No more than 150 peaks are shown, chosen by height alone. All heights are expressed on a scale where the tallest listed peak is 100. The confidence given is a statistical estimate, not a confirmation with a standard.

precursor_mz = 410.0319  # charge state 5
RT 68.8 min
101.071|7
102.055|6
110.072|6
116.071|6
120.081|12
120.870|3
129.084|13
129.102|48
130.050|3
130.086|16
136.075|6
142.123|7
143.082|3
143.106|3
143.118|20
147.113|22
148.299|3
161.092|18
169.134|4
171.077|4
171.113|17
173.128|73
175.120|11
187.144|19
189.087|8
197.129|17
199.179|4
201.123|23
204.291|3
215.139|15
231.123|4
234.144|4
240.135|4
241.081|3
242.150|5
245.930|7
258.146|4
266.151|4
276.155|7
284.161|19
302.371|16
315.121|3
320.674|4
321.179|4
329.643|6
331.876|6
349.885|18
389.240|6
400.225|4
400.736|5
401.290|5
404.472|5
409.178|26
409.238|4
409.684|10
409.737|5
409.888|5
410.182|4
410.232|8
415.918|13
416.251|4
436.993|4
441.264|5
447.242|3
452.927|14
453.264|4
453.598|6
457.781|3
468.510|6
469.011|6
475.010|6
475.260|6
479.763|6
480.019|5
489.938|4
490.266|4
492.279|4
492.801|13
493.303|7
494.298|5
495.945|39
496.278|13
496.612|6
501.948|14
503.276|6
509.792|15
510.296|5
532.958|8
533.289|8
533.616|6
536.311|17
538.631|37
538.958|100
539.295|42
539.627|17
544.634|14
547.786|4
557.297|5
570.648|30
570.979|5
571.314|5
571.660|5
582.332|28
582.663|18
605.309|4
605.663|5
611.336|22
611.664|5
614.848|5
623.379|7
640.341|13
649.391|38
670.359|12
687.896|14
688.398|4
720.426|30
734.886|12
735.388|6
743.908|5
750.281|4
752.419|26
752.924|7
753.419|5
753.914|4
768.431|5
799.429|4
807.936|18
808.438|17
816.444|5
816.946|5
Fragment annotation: 101.071 = Imm-Q, 102.055 = Imm-E, 110.072 = Imm-H, 129.102 = y1-H2O, 130.086 = y1-NH3, 147.113 = y1, 187.144 = a2, 197.129 = b2-H2O, 215.139 = b2, 258.146 = y2-H2O, 276.155 = y2, 284.161 = b3-H2O, 320.674 = y5²⁺, 389.240 = y3, 415.918 = y10³⁺, 416.251 = y10³⁺ isotope, 441.264 = y7²⁺, 501.948 = y12³⁺, 503.276 = y4, 509.792 = y8²⁺, 510.296 = y8²⁺ isotope, 544.634 = y13³⁺, 582.332 = y14³⁺, 582.663 = y14³⁺ isotope, 611.336 = y15³⁺, 623.379 = y10²⁺, 640.341 = y5, 687.896 = y11²⁺, 688.398 = y11²⁺ isotope, 743.908 = y12-NH3²⁺, 752.419 = y12²⁺, 752.924 = y12²⁺ isotope, 768.431 = y6, 807.936 = y13-NH3²⁺, 808.438 = y13-NH3²⁺ isotope, 816.444 = y13²⁺, 816.946 = y13²⁺ isotope
Plausible peptides:
1) ITSLQEEVKHLKHNLEK | high
Mods: none; Elemental formula: C90H152N26O28; Calculated mass: 2045.1269 Da; Matched intensity: 32%; From protein: Rho-associated protein kinase 1 (ROCK1, Q13464); Protein positions: 631-647; Species: Homo sapiens; Observed mass: 2045.123 Da; Order taken from the database: I1-T2, V8-K9

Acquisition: Material from Homo sapiens was analysed. Conditions of this sample: material: cultured breast cancer cells. Peptides were generated by digestion with trypsin. Dissociation method: HCD.